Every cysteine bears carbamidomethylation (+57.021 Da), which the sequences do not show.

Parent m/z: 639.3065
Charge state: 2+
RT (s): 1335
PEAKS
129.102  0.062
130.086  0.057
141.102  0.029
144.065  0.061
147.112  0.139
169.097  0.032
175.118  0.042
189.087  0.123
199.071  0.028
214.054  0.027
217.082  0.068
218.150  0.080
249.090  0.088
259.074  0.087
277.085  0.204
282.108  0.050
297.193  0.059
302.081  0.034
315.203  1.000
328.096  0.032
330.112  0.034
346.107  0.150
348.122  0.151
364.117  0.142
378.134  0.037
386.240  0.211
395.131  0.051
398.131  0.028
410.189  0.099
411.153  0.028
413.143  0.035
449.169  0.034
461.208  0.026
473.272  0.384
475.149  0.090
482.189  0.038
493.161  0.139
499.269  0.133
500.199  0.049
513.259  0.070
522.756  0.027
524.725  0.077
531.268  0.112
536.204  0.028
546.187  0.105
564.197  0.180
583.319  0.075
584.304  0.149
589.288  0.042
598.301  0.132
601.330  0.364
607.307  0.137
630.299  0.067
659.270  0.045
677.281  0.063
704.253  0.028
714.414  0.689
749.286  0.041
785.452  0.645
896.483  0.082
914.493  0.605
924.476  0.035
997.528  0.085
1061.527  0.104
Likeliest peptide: DTM(+15.99)EALQSAPAK
Estimated probability: 99%
Other contenders: none close
Calculated mass: 1276.5969 Da
Precursor error: +1.2 ppm
Share of listed intensity explained: 88%
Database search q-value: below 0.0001
Protein match: Protein TIC 100 (KIW84_057159, A0A9D4X3G5)
Ion assignments: y3+ (315.20), y7+ (714.41), y8+ (785.45), y9+ (914.49), y5+ (473.27), y6+ (601.33), y4+ (386.24), internal M(+15.99)E (277.09), b5+ (564.20), internal M(+15.99)EA (348.12), b3-H2O+ (346.11), y6-NH3+ (584.30), b3+ (364.12), y1+ (147.11), b4+ (493.16), p-CH4SO++ (607.31), y10-CH4SO++ (499.27), a2+ (189.09), y10++ (531.27), b5-H2O+ (546.19), y10+ (1061.53), b4-H2O+ (475.15), internal TM(+15.99) (249.09), internal M(+15.99)E-H2O (259.07), y10-CH4SO+ (997.53), y9-H2O+ (896.48), y2+ (218.15), y6-H2O+ (583.32), b2+ (217.08), p-H2O++ (630.30), b6+ (677.28), y1-H2O+ (129.10), y3-H2O+ (297.19), y1-NH3+ (130.09), b5-CH4SO+ (500.20), b6-H2O+ (659.27), internal TM(+15.99)E (378.13), internal M(+15.99)EA-H2O (330.11), internal TM(+15.99)EA (449.17), internal AP (169.10), internal AP-CO (141.10), b2-H2O+ (199.07), a5+ (536.20), y10-NH3++ (522.76), internal M(+15.99)EAL (461.21)

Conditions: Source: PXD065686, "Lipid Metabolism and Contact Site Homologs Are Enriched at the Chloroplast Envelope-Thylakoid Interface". Biological source: Lathyrus oleraceus. Conditions of this sample: material: chloroplast membrane fraction; extract: sucrose gradient membrane fraction, in-gel tryptic digest. The digest was prepared with trypsin. Acquired on Orbitrap Eclipse.